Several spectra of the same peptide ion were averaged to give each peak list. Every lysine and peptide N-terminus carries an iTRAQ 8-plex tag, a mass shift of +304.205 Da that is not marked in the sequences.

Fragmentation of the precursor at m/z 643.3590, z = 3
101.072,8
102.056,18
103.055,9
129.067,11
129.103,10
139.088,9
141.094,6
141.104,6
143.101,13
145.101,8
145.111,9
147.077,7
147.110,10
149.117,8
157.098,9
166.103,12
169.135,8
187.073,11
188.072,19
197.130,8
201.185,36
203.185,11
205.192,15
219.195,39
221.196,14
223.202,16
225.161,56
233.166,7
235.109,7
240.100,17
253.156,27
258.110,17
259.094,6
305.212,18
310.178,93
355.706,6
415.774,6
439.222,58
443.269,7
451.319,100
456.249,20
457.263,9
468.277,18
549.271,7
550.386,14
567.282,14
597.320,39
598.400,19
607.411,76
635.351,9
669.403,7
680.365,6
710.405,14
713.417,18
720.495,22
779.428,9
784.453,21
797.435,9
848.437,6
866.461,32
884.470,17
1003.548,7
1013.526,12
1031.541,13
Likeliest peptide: YELSSFIADFK (near certain, 99%)
Modified residues: only the fixed ones | Calculated monoisotopic mass: 1927.0552 Da | Protein: Nickel/cobalt homeostasis protein RcnB (rcnB, P64534) | Residues: 37-47 | Residues the ladder does not order: D9-F10
Peak annotations: 451.319 is y1, 713.417 is y3, 784.453 is y4, 468.277 is b1, 597.320 is b2, 710.405 is b3, 797.435 is b4, 884.470 is b5, 1031.541 is b6, 779.428 is b4-18, 866.461 is b5-18, 1013.526 is b6-18, 1003.548 is a6, 102.056 is Imm-E, 305.212 is intact tag

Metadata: Species of origin: Escherichia coli. Fragmented using HCD.